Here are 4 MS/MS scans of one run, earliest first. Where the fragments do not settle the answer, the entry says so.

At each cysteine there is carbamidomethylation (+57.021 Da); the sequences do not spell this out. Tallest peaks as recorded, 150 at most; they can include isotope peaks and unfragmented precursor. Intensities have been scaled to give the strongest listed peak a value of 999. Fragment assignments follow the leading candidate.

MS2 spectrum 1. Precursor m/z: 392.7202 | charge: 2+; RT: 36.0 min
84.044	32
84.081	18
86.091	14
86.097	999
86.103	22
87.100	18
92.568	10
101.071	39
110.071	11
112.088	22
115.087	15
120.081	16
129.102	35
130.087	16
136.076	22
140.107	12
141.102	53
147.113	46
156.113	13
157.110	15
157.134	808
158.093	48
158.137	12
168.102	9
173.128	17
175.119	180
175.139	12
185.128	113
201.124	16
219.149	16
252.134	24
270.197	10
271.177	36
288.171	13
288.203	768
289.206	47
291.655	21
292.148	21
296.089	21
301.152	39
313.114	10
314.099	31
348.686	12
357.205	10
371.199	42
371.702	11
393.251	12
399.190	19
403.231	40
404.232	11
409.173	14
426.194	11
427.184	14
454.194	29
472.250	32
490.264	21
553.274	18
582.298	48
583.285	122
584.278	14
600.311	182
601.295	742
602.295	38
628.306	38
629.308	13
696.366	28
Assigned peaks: no assignments
Plausible peptides: not identified
Observed mass: 783.426 Da

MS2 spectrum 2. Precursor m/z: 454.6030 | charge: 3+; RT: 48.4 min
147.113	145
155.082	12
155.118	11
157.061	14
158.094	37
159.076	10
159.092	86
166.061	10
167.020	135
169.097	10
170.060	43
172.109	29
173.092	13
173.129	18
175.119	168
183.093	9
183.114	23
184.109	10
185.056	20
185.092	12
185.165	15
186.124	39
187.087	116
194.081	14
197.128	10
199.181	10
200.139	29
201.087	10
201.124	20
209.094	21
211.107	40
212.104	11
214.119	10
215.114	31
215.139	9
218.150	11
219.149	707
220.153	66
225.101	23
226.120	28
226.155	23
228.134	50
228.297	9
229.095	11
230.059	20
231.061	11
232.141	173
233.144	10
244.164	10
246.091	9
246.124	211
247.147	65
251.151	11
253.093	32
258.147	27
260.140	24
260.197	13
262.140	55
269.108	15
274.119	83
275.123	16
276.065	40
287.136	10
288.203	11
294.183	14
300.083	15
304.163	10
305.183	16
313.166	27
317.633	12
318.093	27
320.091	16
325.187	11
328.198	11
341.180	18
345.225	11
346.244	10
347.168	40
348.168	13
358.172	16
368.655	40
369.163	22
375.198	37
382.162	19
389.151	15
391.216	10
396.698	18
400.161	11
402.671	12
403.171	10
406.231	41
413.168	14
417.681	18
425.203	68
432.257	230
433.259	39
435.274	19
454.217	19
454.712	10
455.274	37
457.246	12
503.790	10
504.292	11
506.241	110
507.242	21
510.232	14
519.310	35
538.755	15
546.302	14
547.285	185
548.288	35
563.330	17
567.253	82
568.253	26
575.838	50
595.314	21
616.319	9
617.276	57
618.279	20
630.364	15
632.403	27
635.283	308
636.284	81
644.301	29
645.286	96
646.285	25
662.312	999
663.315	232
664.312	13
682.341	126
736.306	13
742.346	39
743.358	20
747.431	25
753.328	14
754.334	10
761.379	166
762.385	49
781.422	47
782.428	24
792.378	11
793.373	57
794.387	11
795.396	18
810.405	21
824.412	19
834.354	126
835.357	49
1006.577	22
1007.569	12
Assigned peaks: y1 at 147.11, y2 at 294.18, y3 at 457.25, y6 at 781.42, y6²⁺ at 391.22, y8 at 1006.58, y8²⁺ at 503.79, b2 at 228.13, b2-NH3 at 211.11, b4-H2O at 435.27, a2 at 200.14, y8²⁺ M+1 at 504.29, y6 M+1 at 782.43
Plausible peptides:
1. LNKPKPNIYFK: 70%
2. other: 30%
Observed mass: 1360.787 Da
Probable second peptide in the scan: CDLLTSAK [z=2] - y2 at 218.15, b2 at 276.07, y3 at 305.18, b3 at 389.15, y4 at 406.23, y6 at 632.40, y7 at 747.43

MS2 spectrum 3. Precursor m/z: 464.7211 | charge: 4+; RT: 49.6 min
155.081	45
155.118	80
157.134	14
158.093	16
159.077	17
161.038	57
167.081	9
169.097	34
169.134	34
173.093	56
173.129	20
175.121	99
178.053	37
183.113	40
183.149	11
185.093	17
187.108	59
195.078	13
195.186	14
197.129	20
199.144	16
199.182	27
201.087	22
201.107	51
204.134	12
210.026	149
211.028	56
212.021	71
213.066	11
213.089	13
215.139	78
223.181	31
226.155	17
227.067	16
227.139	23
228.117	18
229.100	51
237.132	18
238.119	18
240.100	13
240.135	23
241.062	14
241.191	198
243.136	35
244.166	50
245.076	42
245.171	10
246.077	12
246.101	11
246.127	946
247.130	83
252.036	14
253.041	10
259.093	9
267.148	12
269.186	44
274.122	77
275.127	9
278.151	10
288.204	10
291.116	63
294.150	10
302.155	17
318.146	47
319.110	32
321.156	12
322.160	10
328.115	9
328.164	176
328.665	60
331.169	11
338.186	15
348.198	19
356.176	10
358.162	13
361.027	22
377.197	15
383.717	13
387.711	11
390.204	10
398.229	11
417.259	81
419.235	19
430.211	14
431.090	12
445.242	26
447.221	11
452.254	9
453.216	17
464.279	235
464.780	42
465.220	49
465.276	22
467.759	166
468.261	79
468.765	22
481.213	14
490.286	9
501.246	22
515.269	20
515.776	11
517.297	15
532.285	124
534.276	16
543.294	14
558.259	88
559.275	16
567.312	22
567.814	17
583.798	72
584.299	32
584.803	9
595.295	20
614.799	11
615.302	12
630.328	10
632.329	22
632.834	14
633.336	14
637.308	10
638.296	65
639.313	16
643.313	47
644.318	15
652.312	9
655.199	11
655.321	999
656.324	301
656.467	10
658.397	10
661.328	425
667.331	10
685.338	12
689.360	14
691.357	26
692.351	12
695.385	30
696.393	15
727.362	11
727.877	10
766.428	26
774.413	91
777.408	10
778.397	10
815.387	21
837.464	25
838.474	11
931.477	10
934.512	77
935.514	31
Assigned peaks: no assignments
Plausible peptides: unassigned
Observed mass: 1854.855 Da

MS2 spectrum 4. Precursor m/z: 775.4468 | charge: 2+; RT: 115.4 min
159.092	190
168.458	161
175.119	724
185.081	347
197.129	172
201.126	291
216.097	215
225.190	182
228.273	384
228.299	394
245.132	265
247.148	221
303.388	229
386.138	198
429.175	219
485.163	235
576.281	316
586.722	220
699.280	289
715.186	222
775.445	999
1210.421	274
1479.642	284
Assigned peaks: no assignments
Plausible peptides: no reliable match
Observed mass: 1548.879 Da

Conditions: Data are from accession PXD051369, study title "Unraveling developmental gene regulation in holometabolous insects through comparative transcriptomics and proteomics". The sample derives from Bombyx mori. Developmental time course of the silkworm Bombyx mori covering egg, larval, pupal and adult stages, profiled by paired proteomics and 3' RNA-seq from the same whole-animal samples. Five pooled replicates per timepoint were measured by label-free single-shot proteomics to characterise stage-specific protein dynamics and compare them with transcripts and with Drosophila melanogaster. Sample conditions: material: whole animal; time: egg, freshly laid (white); stage: egg. Proteolytic enzyme: trypsin. Instrument: Orbitrap Exploris 480; fragmentation: HCD.